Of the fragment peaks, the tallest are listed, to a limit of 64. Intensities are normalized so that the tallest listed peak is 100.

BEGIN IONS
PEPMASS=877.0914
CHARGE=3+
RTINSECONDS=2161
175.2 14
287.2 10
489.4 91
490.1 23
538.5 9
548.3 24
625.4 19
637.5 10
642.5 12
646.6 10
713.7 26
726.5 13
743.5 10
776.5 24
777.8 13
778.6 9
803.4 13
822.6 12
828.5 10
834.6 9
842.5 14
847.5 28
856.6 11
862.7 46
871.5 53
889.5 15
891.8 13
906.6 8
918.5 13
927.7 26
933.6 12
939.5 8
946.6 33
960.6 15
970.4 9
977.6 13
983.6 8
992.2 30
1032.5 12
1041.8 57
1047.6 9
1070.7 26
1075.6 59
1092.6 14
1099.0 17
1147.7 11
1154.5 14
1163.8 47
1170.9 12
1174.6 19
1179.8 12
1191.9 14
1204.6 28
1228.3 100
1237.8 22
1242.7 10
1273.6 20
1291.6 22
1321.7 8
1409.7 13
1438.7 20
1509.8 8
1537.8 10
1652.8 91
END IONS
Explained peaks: 175.2: y1, 642.5: y5, 743.5: y6, 906.6: y7, 977.6: y8, 489.4: y8^2, 1092.6: y9, 713.7: y12^2, 842.5: y14^2, 927.7: y16^2, 992.2: y17^2, 1041.8: y18^2, 1099.0: y19^2, 1163.8: y20^2, 548.3: b4, 776.5: b6, 847.5: b7, 946.6: b8, 1075.6: b9, 538.5: b9^2, 1204.6: b10, 1291.6: b11, 646.6: b11^2, 1438.7: b12, 1537.8: b13, 1652.8: b14, 862.7: b15^2, 1170.9: b20^2, 1228.3: b21^2, 625.4: y5-NH3, 726.5: y6-NH3, 889.5: y7-NH3, 960.6: y8-NH3, 1174.6: y10-NH3, 1321.7: y11-NH3, 287.2: b2-NH3, 1273.6: b11-H2O, 637.5: b11-H2O^2, 1047.6: a9, 1509.8: a13, 871.5: parent-H2O^3
Matches:
1. FREDVEAVEESFVDAYTPVRDR, probability 99%
Modifications: none
Backbone bonds with an ion: 18 of 21
Order not fixed by the main ion series: F1-R2, P18-R20

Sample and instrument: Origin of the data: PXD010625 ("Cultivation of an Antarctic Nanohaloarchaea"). Recorded for this sample: run type: fraction series; organism: Candidatus Nanohaloarchaeum antarcticus with Halorubrum lacusprofundi (enrichment co-culture); material: cells (whole cell protein extract); extract: SDS-PAGE gel slice, in-gel trypsin digest; fraction: gel slice below 52 kDa. Protease: trypsin. The mass spectrometer used for acquisition was Orbitrap Fusion Lumos. Fragments were measured at unit resolution, so match them within 0.5 m/z.